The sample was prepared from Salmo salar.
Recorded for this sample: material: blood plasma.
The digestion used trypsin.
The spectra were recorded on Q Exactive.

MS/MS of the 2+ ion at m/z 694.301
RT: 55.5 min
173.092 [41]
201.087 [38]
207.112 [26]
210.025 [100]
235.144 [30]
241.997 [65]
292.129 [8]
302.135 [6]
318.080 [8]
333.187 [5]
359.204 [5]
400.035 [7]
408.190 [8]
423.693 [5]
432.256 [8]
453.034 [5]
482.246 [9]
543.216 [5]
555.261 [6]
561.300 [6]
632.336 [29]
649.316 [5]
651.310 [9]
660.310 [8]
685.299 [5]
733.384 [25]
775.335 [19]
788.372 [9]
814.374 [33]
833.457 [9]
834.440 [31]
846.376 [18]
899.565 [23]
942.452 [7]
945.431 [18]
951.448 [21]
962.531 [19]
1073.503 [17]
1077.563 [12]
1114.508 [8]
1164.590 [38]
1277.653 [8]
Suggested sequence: GSEYYHYESPR
Match probability: 85%
Competing matches: none of these, 15%
Calculated monoisotopic mass: 1386.5840 Da
Protein: Hemopexin (hpxb, A0A1S3MVQ2)
Protein positions: 407-417
Marked peaks:
| m/z | ion |
|---|---|
| 359.204 | y3 |
| 651.310 | y5 |
| 788.372 | y6 |
| 951.448 | y7 |
| 1114.508 | y8 |
| 685.299 | prec-H2O^2+ |